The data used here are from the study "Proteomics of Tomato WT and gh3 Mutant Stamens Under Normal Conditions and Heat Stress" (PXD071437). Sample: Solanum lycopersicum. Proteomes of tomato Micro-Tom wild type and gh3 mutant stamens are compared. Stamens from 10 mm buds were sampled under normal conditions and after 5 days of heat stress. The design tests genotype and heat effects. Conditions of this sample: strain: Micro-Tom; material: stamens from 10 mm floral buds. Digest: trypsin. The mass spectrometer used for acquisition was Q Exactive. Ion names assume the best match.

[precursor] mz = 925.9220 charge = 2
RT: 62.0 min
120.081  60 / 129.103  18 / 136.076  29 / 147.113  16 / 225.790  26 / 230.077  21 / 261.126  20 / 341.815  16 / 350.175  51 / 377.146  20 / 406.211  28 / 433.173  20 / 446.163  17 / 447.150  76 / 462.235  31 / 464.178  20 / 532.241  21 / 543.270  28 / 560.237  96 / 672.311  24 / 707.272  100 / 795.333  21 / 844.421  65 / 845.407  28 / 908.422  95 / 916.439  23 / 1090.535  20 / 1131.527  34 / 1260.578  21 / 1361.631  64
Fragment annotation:
* 147.113 = y1
* 406.211 = y3
* 543.270 = y4
* 672.311 = y5
* 916.439 = y7
* 1131.527 = y9
* 1260.578 = y10
* 1361.631 = y11
* 377.146 = b4
* 129.103 = y1-H2O
* 230.077 = internal DGG
* 120.081 = Imm-F
ID: FDGGLTESQMIEHMQK, probability 0.99
PTMs: none
Chemical formula: C78H123N21O27S2
Calculated monoisotopic mass: 1849.8339 Da
Bond coverage: 9 of 15
Source protein: Glycine cleavage system P protein (LOC101260070, A0A3Q7HQA3)
Protein positions: 123-138
Protein's organism: Solanum lycopersicum
Residues whose order the peaks leave open: F1-G4, S8-Q9, M10-I11, M14-Q15